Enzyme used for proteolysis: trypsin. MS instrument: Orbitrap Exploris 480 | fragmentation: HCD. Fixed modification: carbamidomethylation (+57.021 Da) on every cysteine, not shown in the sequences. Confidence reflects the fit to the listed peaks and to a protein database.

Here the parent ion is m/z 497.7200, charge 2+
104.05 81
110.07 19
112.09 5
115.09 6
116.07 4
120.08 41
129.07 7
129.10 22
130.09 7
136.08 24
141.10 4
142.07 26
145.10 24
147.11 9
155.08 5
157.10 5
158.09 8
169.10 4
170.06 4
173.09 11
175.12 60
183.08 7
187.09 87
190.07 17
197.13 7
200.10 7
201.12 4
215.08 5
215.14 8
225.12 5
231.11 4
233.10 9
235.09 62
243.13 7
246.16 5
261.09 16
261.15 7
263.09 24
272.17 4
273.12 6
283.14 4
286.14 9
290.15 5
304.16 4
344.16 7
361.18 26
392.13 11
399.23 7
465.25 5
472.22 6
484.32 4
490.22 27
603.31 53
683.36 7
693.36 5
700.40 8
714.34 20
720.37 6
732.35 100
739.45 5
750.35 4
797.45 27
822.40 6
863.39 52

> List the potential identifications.
MMELEADR
ID confidence: 0.99

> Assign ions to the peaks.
{"175.12": "y1+ +R", "290.15": "y2+ +D", "361.18": "y3+ +A", "490.22": "y4+ +E", "603.31": "y5+ +L", "732.35": "y6+ +E", "863.39": "y7+ +M", "263.09": "b2+ +MM", "392.13": "b3+ +E", "158.09": "y1-NH3+", "273.12": "y2-NH3+", "344.16": "y3-NH3+", "472.22": "y4-H2O+", "714.34": "y6-H2O+", "235.09": "a2+", "215.14": "int EL-CO", "225.12": "int EL-H2O", "233.10": "int ME-CO", "243.13": "int EL", "261.09": "int ME", "104.05": "imm. M", "112.09": "imm. R-NH3"}

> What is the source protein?
Peptidase M16-like protein (Zn-dependent peptidase) (Rmet_0282, Q1LRQ8), residues 169 to 176.